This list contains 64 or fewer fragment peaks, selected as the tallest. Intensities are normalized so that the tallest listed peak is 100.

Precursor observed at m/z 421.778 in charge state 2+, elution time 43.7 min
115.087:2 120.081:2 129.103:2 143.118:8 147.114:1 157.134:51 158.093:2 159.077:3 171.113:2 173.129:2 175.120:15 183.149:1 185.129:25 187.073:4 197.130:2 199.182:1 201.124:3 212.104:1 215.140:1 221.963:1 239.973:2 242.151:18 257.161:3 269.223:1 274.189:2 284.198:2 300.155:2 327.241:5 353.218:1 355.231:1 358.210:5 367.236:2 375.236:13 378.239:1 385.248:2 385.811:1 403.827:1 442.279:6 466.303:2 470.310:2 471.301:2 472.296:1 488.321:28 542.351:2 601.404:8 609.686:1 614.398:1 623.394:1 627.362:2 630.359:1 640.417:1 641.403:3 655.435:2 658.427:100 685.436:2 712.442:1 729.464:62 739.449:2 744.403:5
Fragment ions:
175.120	y1+
274.189	y2+
375.236	y3+
488.321	y4+
601.404	y5+
658.427	y6+
729.464	y7+
185.129	b2+
242.151	b3+
158.093	y1-NH3+
257.161	y2-NH3+
358.210	y3-NH3+
470.310	y4-H2O+
640.417	y6-H2O+
641.403	y6-NH3+
712.442	y7-NH3+
157.134	a2+
143.118	internal GL-CO
171.113	internal GL
173.129	internal TV-CO
197.130	internal LT-H2O
201.124	internal TV
215.140	internal LT
284.198	internal GLL
385.248	internal GLLT
Top hit: LAGLLTVR
Estimated probability: 99%
Formula: C38H71N11O10 | Theoretical neutral mass: 841.5385 Da | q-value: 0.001 | Measured neutral mass: 841.541 Da | Order not fixed by the main ion series: none

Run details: In terms of species, the sample is from Saccharomyces cerevisiae. Experimental condition: material: mitochondria; genotype: wild type; method: Orbitrap Exploris 480, DDA positive mode. Cleaved with trypsin. How were the ions fragmented? By HCD.